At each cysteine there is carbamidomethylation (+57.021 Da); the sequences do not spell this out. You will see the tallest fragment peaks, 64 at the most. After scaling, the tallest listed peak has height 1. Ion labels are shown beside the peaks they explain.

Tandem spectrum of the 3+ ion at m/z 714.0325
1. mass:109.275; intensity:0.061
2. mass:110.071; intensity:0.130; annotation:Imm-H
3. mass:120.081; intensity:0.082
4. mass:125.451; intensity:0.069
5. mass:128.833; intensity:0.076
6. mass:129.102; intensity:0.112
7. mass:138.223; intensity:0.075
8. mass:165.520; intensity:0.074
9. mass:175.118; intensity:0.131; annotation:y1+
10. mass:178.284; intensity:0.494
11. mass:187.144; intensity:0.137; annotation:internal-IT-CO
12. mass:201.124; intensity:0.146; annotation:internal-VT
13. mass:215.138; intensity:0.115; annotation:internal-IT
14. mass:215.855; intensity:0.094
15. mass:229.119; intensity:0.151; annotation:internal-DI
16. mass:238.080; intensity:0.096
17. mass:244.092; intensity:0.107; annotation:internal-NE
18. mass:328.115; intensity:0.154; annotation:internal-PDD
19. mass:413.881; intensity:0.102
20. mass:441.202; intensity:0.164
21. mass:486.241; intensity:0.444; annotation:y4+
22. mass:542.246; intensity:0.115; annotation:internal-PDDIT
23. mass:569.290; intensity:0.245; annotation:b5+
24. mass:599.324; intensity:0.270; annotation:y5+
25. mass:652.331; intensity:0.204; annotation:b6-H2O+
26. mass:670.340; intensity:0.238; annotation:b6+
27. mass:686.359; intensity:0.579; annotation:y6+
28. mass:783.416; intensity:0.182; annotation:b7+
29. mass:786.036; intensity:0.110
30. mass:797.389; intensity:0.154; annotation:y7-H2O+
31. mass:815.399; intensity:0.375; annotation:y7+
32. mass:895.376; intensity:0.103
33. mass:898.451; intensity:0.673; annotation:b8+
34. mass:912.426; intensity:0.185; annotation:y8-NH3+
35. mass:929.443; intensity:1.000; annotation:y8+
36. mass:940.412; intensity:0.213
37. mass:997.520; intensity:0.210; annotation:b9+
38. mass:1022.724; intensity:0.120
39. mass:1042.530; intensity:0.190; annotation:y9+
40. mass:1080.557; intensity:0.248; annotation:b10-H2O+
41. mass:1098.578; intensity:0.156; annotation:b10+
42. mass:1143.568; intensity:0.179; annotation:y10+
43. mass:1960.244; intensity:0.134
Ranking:
1) KPDDITIDVTINESISHSR: near certain, 99%
Bond coverage: 12 of 18 | From protein: Interleukin-1 receptor accessory protein (IL1RAP, Q9NPH3) | Position in protein: 288-306 | Taxon: Homo sapiens | Precursor neutral mass: 2139.076 Da | Residues the ladder does not order: K1-I5, S16-S18

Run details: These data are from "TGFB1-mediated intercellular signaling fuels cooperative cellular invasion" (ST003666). Organism: Homo sapiens. Proteins were subjected to digestion with trypsin. Data were collected with HCD fragmentation on Thermo Orbitrap Fusion Lumos Tribrid.